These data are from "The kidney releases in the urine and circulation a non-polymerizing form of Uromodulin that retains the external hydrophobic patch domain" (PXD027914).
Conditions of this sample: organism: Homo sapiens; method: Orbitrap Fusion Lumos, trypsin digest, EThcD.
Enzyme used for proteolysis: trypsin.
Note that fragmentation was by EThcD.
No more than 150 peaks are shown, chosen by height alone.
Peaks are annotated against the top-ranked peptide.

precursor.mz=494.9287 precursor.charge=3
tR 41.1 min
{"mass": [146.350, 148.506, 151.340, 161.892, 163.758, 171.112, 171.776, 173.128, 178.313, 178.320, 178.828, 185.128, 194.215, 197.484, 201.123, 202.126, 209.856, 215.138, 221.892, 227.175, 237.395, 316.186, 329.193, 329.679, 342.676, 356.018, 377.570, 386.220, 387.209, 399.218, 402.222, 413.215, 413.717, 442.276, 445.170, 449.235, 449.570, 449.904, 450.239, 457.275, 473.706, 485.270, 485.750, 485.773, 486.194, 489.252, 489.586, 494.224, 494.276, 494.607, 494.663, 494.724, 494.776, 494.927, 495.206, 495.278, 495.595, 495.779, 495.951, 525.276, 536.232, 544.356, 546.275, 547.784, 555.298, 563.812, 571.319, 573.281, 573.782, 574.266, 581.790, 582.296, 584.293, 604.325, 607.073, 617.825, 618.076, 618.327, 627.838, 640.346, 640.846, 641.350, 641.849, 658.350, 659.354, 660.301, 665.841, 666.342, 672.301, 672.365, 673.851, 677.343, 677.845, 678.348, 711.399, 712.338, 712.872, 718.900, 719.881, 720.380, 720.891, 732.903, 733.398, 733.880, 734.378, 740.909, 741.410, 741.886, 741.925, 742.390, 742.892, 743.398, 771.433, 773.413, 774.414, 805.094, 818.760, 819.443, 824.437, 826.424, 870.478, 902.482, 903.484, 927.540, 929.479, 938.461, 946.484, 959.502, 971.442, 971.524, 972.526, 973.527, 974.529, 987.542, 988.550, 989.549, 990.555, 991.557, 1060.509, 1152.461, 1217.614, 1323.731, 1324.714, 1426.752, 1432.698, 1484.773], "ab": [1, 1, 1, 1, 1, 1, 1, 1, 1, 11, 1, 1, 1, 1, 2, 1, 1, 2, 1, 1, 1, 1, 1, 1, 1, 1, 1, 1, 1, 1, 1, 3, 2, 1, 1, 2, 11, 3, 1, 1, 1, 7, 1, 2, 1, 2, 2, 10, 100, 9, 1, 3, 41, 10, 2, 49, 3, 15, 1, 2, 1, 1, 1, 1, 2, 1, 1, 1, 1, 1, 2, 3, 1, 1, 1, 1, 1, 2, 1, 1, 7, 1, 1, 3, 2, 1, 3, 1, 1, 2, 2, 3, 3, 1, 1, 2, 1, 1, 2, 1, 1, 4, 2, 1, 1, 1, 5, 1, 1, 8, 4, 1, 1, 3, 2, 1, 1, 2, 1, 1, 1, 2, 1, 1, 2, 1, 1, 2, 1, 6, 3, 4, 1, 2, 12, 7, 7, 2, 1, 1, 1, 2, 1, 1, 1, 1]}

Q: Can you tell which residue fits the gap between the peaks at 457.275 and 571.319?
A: The match is asparagine (N): gap 114.044, residue mass 114.043.

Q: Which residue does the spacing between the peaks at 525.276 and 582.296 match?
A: The spacing comes out at 57.020. That corresponds to glycine (G), residue mass 57.021.

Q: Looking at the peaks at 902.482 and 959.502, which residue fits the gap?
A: The spacing of 57.020 matches glycine (G), whose residue mass is 57.021.

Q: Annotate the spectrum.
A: [(457.275, "y4"), (571.319, "y5"), (658.350, "y6"), (329.679, "y6++"), (771.433, "y7"), (386.220, "y7++"), (555.298, "z5"), (902.482, "z8"), (959.502, "z9"), (712.338, "b6"), (413.215, "b7++"), (525.276, "c4"), (582.296, "c5"), (929.479, "c8"), (677.343, "c12++"), (903.484, "z8+H"), (1217.614, "z11+H"), (489.252, "precursor-NH3+++"), (494.927, "precursor+++"), (741.886, "precursor++"), (413.717, "b7++ 13C"), (489.586, "precursor-NH3+++ 13C"), (659.354, "y6 13C"), (677.845, "c12++ 13C"), (678.348, "c12++ 13C2")]

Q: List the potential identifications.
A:
1) LHEQGFISNPVNK - confident

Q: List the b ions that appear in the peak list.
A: b6 and b7.

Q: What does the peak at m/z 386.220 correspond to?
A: Ion y7++ is the peak at m/z 386.220: the last 7 residues (ISNPVNK), charge 2+.

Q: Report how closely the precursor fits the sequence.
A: Theoretical m/z 494.9282; mass error +1.1 ppm.

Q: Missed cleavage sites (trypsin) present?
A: No, none.